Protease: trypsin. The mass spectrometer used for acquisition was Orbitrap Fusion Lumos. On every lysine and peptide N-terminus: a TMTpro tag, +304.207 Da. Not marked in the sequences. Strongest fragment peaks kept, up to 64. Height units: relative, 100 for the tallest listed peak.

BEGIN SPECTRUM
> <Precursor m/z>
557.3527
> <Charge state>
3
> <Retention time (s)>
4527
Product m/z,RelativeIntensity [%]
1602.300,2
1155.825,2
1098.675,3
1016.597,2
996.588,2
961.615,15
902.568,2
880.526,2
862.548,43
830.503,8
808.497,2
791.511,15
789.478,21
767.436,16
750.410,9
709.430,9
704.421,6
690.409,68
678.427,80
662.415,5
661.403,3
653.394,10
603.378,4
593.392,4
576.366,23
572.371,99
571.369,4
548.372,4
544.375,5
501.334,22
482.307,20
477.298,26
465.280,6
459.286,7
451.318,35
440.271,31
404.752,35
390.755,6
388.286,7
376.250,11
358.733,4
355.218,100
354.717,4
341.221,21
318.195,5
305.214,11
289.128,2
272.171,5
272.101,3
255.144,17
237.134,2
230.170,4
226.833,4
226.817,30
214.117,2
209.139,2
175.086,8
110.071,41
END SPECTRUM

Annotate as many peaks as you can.
* 272.171 = y2 +PR
* 482.307 = y4 +PL
* 678.427 = y6 +PV
* 791.511 = y7 +L
* 862.548 = y8 +A
* 961.615 = y9 +V
* 1098.675 = y10 +H
* 501.334 = b2 +PV
* 572.371 = b3 +A
* 709.430 = b4 +H
* 355.218 = b4++
* 808.497 = b5 +V
* 404.752 = b5++
* 440.271 = b6++ +A
* 255.144 = y2-NH3
* 465.280 = y4-NH3
* 661.403 = y6-NH3
* 544.375 = a3
* 209.139 = internal-HV-CO
* 237.134 = internal-HV
* 110.071 = imm. H
* 305.214 = cleaved tag

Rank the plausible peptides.
PVAHVALPVPLPR - 0.99

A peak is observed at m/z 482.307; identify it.
Identity of m/z 482.307: y4 - the last 4 residues (PLPR), charge 1+.

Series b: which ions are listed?
b2, b3, b4, b5 and b6.